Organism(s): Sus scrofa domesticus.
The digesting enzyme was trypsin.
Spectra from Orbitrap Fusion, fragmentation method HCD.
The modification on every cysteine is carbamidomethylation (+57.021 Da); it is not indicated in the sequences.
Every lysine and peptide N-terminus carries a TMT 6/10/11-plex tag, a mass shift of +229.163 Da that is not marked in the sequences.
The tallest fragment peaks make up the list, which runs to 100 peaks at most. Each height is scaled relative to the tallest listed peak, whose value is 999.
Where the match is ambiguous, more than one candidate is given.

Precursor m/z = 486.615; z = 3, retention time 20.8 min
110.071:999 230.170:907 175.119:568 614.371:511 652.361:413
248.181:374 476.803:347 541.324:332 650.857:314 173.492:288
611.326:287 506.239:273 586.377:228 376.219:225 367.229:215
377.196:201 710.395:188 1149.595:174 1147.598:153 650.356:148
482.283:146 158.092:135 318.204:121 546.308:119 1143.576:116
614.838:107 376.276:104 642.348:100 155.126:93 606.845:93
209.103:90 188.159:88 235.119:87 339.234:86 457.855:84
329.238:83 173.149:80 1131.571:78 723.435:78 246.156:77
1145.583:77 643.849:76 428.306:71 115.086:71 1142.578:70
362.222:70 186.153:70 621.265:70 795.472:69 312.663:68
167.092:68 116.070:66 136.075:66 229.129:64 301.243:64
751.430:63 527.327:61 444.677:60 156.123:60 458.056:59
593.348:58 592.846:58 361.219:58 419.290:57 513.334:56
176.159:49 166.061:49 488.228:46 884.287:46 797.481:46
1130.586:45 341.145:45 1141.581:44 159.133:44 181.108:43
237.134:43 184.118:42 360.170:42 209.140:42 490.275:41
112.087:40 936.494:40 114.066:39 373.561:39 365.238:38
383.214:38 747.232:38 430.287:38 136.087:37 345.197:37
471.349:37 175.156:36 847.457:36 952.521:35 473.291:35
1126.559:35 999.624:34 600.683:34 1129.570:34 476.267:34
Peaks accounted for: 175.119 (y1 +R), 246.156 (y2 +A), 377.196 (y3 +M), 506.239 (y4 +E), 621.265 (y5 +D), 546.308 (y7++ +LK), 367.229 (b1 +H), 184.118 (b1++), 419.290 (b3++ +LK), 476.803 (b4++ +D), 541.324 (b5++ +E), 606.845 (b6++ +M), 158.092 (y1-NH3), 229.129 (y2-NH3), 360.170 (y3-NH3), 488.228 (y4-H2O), 339.234 (a1), 586.377 (internal-LKD), 110.071 (imm(H)), 112.087 (imm(R-NH3)), 230.170 (intact tag)
Putative IDs:
* HLKDEMAR [high, 99%]
Mods: only the fixed ones | Calculated monoisotopic mass: 1456.8226 Da | Bond coverage: 6 of 7 | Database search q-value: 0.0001 | Order not fixed by the main ion series: L2-K3
Likely interfering peptide: VVGEHVEVHAR/3 at m/z 487.61, with 383.214 (y3), 428.306 (b2), 482.283 (y4), 611.326 (y5), 614.371 (b4), 710.395 (y6), 751.430 (b5), 847.457 (y7)